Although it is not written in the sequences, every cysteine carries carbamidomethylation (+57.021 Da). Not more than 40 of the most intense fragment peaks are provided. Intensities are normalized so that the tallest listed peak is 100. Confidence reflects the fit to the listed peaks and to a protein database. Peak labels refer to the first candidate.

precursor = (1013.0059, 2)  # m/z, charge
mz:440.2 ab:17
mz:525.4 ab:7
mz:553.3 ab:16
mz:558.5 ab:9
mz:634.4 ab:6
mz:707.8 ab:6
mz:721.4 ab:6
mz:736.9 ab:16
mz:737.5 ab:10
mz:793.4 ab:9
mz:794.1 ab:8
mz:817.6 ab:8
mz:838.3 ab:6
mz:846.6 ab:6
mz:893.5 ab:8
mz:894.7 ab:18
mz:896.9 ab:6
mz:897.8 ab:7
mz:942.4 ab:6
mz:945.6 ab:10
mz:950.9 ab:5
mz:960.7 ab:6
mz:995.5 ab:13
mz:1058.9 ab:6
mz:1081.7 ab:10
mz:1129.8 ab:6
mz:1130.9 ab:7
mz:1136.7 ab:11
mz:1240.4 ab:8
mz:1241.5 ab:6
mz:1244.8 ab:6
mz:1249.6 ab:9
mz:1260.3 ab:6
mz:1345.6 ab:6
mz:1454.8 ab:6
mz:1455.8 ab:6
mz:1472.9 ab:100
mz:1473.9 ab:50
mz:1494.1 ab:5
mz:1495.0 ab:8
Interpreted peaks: 817.6 -> y7; 945.6 -> y8; 1129.8 -> y10; 1244.8 -> y11; 1472.9 -> y13; 736.9 -> y13(2+); 793.4 -> y14(2+); 440.2 -> b3; 553.3 -> b4; 1454.8 -> y13-18; 1455.8 -> y13-17; 525.4 -> a4; 1473.9 -> y13 13C
Proposed peptides: {"YFEIPMDALQDNSIQIK": "probable, 90%"}
PTMs: none; Formula: C91H141N21O29S; Monoisotopic mass: 2023.9925 Da; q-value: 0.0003; From protein: SPbeta prophage-derived uncharacterized protein YolA (yolA, O31994); Residues: 120-136; Observed mass: 2023.997 Da; Order not fixed by the main ion series: Y1-E3, P5-M6, A8-L9, D11-K17

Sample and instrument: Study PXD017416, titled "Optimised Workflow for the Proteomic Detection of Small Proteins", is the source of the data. The sample was prepared from Bacillus subtilis subsp. subtilis str. 168. The sample: strain: 168 trp+; material: cells; extract: trypsin digest; method: LTQ Orbitrap Elite, CID. The peptides come from proteins digested with trypsin. Precursor fragmentation: CID. Fragment tolerance: 0.5 m/z.